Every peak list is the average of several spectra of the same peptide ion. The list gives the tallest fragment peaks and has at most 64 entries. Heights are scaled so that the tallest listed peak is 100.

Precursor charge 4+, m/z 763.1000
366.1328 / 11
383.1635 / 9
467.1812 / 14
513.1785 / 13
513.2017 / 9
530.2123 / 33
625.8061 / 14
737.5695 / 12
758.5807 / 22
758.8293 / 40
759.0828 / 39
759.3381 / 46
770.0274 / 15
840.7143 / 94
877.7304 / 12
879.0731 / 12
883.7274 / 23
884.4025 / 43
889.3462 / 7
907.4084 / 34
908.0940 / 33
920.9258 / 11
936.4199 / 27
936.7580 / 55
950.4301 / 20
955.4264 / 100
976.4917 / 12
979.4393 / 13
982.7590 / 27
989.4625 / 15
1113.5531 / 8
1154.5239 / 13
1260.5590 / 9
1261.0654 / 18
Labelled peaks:
| m/z | ion |
|---|---|
| 976.4917 | y9 |
| 1113.5531 | y10 |
| 625.8061 | y11++ |
| 1154.5239 | y20++ |
| 770.0274 | y20+++ |
| 1260.5590 | y22++ |
| 840.7143 | y22+++ |
| 883.7274 | y23+++ |
| 907.4084 | y24+++ |
| 936.4199 | y25+++ |
| 955.4264 | y26+++ |
| 530.2123 | b6 |
| 979.4393 | y17-H2O++ |
| 383.1635 | b5-H2O |
| 513.1785 | b6-NH3 |
| 758.5807 | precursor-H2O++++ |
| 758.8293 | precursor-NH3++++ |
| 759.0828 | precursor-NH3++++ 13C |
| 759.3381 | precursor-NH3++++ 13C2 |
| 936.7580 | y25+++ 13C |
| 1261.0654 | y22++ 13C |
Potential peptides:
1) NAGSAEPDGQFHSQFPEHHQNSNSVSIK - 90%
Modified residues: none; Chemical formula: C129H189N41O46; Calculated monoisotopic mass: 3048.3710 Da; Cleavages seen: 9 of 27; Residues whose order the peaks leave open: N1-A2, P7-D8, G9-E17, Q20-K28

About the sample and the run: Organism: Zea mays. Spectra were acquired by CID fragmentation.